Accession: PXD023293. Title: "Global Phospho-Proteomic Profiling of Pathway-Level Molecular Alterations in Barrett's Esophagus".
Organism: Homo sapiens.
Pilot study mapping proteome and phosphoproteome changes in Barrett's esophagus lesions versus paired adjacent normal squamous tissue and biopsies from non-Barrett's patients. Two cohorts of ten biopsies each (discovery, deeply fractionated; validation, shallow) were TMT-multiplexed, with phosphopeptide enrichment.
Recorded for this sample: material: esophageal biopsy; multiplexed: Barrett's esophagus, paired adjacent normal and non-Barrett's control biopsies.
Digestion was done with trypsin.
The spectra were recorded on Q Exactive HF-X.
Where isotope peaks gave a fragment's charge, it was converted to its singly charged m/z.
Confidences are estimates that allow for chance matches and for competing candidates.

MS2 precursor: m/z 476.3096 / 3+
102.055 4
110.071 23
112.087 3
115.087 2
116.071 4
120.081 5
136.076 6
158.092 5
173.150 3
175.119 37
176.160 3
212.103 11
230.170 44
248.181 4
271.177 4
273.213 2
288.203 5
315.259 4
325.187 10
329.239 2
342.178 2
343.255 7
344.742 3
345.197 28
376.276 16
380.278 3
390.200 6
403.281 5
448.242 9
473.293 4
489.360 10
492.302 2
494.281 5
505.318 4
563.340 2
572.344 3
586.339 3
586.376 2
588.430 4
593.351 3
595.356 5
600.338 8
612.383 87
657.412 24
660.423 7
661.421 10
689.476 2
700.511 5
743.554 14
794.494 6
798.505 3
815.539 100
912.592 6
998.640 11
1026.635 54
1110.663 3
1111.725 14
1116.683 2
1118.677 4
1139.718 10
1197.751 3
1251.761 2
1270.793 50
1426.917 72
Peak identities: 175.119 [y1 +R]; 288.203 [y2 +I]; 612.383 [y5 +PNI]; 343.255 [b1 +[TMT6plex]-L]; 700.511 [b2 +K[TMT6plex]]; 815.539 [b3 +D]; 912.592 [b4 +P]; 1026.635 [b5 +N]; 1139.718 [b6 +I]; 158.092 [y1-NH3]; 271.177 [y2-NH3]; 595.356 [y5-NH3]; 798.505 [b3-NH3]; 315.259 [a1]; 998.640 [a5]; 1111.725 [a6]; 1426.917 [precursor]; 212.103 [internal-PN]; 325.187 [internal-PNI]; 473.293 [internal-K[TMT6plex]D]; 112.087 [Imm-R-NH3]; 230.170 [whole tag]
Proposed peptides:
  [TMT6plex]-LK[TMT6plex]DPNIIR | confident
Modifications: a TMT 6/10/11-plex tag on the N-terminus and a TMT 6/10/11-plex tag on K2
Theoretical neutral mass: 1425.9073 Da
Precursor error: -0.3 ppm
Intensity explained: 62%
Protein: Epithelial discoidin domain-containing receptor 1 (DDR1, Q08345)
Position in protein: 679-686
Observed mass: 1425.907 Da
Order not fixed by the main ion series: none